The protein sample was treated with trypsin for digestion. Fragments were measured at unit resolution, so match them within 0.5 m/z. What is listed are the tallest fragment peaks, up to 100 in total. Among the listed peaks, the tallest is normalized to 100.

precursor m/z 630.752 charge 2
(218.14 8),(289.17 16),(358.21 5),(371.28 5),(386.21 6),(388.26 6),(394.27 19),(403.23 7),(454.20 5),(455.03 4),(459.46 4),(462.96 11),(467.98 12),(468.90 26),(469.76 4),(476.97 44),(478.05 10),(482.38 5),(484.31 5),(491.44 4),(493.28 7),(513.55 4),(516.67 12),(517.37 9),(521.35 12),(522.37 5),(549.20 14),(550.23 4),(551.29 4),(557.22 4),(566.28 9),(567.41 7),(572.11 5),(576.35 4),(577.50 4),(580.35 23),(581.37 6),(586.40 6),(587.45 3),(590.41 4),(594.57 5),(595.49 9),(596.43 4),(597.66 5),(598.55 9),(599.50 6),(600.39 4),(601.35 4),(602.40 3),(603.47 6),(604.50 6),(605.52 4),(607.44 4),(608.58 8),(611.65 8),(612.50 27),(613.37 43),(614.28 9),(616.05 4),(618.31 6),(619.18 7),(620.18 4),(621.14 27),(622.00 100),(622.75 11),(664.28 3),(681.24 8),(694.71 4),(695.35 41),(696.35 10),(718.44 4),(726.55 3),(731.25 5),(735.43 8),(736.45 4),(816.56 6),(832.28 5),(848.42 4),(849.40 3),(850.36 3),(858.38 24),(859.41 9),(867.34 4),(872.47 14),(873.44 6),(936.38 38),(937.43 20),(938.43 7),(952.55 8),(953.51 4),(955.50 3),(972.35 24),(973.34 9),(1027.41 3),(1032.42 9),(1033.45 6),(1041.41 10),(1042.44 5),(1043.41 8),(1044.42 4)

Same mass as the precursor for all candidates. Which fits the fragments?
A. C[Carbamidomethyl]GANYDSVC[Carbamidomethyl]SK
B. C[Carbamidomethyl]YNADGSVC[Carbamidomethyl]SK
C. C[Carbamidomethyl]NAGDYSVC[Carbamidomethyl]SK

Choice A (C[Carbamidomethyl]GANYDSVC[Carbamidomethyl]SK).

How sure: very strong, 99%
Matched peaks: 218.14 is b2 | 289.17 is b3 | 386.21 is b4-NH3 | 394.27 is y3 | 403.23 is b4 | 493.28 is y4 | 549.20 is b5-NH3 | 550.23 is b5-NH3 M+1 | 566.28 is b5 | 580.35 is y5 | 581.37 is y5 M+1 | 622.00 is precursor-H2O++ | 664.28 is b6-NH3 | 681.24 is b6 | 695.35 is y6 | 696.35 is y6 M+1 | 858.38 is y7 | 859.41 is y7 M+1 | 867.34 is b8 | 972.35 is y8 | 973.34 is y8 M+1 | 1027.41 is b9 | 1043.41 is y9 | 1044.42 is y9 M+1